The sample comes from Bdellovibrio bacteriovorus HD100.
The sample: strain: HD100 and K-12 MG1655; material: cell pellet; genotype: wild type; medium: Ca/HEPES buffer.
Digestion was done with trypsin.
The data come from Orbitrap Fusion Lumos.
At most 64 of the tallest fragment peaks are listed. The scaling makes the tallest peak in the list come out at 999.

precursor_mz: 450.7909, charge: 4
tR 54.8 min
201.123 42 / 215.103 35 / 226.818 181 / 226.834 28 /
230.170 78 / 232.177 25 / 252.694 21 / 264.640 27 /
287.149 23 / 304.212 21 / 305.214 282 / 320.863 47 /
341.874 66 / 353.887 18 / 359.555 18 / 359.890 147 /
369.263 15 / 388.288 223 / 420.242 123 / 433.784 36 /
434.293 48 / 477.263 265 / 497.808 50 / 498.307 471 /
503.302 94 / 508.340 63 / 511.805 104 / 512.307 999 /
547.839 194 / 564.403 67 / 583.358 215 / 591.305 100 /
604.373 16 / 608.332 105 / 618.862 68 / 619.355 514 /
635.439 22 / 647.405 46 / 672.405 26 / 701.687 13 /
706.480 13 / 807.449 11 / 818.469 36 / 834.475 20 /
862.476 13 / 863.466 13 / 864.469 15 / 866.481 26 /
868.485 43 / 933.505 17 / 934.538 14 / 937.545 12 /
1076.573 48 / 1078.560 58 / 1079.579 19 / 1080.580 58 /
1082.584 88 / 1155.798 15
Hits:
  [TMTpro]-K[TMTpro]EEVAALK[TMTpro], 99%
Modifications: a TMTpro tag on the N-terminus, a TMTpro tag on K1 and a TMTpro tag on K8; Monoisotopic mass: 1799.1338 Da; Precursor mass error: +0.4 ppm; Bond coverage: 6 of 7; Precursor neutral mass: 1799.134 Da
Annotated peaks: 498.307 -> b_3++; 305.214 -> tag ion; 583.358 -> b_5++; 547.839 -> b_4++; 564.403 -> y_2; 434.293 -> y_1-NH3; 433.784 -> b_2++; 635.439 -> y_3; 369.263 -> b_1++; 706.480 -> y_4